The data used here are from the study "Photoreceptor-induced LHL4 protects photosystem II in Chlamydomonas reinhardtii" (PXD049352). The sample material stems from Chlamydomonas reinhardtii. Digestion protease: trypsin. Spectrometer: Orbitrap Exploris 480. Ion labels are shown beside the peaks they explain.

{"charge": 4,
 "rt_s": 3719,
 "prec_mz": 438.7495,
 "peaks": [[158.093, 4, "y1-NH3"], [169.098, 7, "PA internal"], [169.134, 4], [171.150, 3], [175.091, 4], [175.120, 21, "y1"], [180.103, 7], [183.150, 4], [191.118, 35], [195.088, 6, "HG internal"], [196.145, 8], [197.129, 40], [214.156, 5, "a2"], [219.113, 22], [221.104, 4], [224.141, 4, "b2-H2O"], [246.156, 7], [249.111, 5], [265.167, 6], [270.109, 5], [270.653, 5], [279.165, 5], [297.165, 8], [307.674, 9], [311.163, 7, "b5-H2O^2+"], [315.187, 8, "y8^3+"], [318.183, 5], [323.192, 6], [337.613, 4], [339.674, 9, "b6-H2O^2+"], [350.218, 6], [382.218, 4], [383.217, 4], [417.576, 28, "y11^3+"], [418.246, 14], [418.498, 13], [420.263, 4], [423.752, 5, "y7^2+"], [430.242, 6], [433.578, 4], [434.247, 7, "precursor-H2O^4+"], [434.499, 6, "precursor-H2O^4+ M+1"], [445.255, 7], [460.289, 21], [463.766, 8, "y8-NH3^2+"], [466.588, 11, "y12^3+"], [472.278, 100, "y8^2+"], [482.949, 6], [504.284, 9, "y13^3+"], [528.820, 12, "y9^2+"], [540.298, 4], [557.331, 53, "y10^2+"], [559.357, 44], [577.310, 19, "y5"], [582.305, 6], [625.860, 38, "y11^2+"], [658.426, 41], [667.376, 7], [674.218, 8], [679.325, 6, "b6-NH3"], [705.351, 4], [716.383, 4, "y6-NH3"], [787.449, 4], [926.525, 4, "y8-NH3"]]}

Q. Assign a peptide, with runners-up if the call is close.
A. QIIM[Oxidation]HGLPIRPAFSR (99%)
Likely also present: AFVVTLAR, charge 2, m/z 438.77; its peaks: b2 at 219.113, y2 at 246.156, b3 at 318.183, y4 at 460.289, y5 at 559.357, y6 at 658.426